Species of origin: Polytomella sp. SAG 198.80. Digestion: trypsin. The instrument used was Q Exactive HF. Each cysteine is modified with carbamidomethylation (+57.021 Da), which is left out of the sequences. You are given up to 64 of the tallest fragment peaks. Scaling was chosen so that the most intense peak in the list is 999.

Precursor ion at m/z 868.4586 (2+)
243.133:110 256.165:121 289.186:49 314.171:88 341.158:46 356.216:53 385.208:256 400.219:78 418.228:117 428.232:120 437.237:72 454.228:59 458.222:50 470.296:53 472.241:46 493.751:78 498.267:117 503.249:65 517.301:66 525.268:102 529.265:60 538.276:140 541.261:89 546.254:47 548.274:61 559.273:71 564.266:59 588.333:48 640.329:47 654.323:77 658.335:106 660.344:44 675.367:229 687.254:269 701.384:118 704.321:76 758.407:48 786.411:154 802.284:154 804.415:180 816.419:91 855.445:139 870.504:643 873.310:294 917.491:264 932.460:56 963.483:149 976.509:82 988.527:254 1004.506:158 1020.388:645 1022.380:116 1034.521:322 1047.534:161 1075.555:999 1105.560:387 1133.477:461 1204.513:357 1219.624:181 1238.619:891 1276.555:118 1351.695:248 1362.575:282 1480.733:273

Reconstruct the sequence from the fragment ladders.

A precursor at m/z 868.4586 with charge 2+ means a neutral mass of 1734.903 Da.

y ladder (C-terminus first), start = water + proton (19.018):
y? 289.186: +270.168 = residues left unassigned
y? 418.228: +129.042 = E
y? 517.301: +99.073 = V
y? 588.333: +71.032 = A
y? 675.367: +87.034 = S
y? 804.415: +129.048 = E
y? 917.491: +113.076 = L/I
y? 988.527: +71.036 = A
y? 1075.555: +87.028 = S
y? 1238.619: +163.064 = Y
y? 1351.695: +113.076 = L/I
y? 1480.733: +129.038 = E
Beyond the last y ion, up to the whole peptide (MH+): 255.18 = a gap, perhaps R + V

Reading the b ions from the N-terminus, with a proton (1.007) as the start:
b? 256.165: +255.158 = a gap, perhaps R + V
b? 385.208: +129.043 = E
b? 1219.624: +834.416 = residues left unassigned

Result: [255.158]ELYSALESAVE[270.168], incomplete where a mass is shown. Each L may be isoleucine.

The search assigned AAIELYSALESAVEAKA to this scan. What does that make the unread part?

- AAI: calculated 255.158, observed 255.158
- AKA: calculated 270.169, observed 270.168
Peptide mass: 1734.904 Da (calculated).

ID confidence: near certain, 99%
What each peak is:
ion	m/z
int(IE)	243.13
b3	256.17
y3	289.19
int(AIE)	314.17
int(IEL)	356.22
b4	385.21
y4-H2O	400.22
y4	418.23
y5	517.30
y11 2+	538.28
y6	588.33
y7-NH3	658.34
y7	675.37
y8-H2O	786.41
y8	804.42
y9	917.49
y10	988.53
y11	1075.56
b12	1219.62
y12	1238.62
y13	1351.70
y14	1480.73